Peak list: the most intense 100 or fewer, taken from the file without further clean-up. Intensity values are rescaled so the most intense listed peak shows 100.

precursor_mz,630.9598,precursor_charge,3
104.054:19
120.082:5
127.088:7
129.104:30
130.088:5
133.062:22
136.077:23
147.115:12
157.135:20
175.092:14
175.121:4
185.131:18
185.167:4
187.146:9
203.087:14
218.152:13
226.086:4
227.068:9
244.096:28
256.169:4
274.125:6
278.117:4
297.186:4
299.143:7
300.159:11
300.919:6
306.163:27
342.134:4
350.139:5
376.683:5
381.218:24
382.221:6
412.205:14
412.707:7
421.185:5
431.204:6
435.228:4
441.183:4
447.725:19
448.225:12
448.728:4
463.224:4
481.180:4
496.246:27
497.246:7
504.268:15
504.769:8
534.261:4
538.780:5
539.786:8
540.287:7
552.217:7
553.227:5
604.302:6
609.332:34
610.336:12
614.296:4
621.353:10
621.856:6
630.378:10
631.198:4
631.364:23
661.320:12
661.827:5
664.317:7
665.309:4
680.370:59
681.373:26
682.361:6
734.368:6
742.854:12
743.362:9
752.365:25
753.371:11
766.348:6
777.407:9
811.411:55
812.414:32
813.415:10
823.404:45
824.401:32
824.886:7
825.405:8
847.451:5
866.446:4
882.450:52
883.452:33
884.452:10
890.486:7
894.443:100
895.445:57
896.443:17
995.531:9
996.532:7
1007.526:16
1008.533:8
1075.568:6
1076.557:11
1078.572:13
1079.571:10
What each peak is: 104.054 [Imm-M] | 136.077 [Imm-Y] | 175.121 [y(1)] | 226.086 [b(2)-H2O] | 227.068 [b(2)-NH3] | 244.096 [b(2)] | 306.163 [y(2)] | 421.185 [y(3)] | 538.780 [y(9)++] | 552.217 [b(4)-H2O] | 604.302 [y(10)++] | 661.320 [y(11)++] | 661.827 [y(11)++ isotope] | 664.317 [y(5)] | 742.854 [y(12)++] | 743.362 [y(12)++ isotope] | 777.407 [y(6)] | 890.486 [y(7)] | 1076.557 [y(9)]
Call: DQYYNMGEILKDDMR, secure
Calculated mass: 1889.8288 Da
Error: +15.2 ppm
Share of listed intensity explained: 15%
Bond coverage: 11 of 14
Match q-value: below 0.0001
Observed mass: 1889.858 Da
Likely co-fragmented peptide: KPNPEDAAALAMAIDYAK [z=3] - 147.115 [y(1)] | 218.152 [y(2)] | 381.218 [y(3)] | 496.246 [y(4)] | 609.332 [y(5)] | 680.370 [y(6)] | 752.365 [b(7)] | 811.411 [y(7)] | 823.404 [b(8)] | 882.450 [y(8)] | 894.443 [b(9)] | 995.531 [y(9)] | 1007.526 [b(10)] | 1078.572 [b(11)]

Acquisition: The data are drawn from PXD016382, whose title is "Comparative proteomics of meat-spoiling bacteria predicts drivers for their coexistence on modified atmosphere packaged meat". Sample conditions: material: bacterial cells; medium: meat simulation medium; time: exponential growth phase. Protease for the digest: trypsin. Data were collected with HCD fragmentation on Q Exactive HF-X.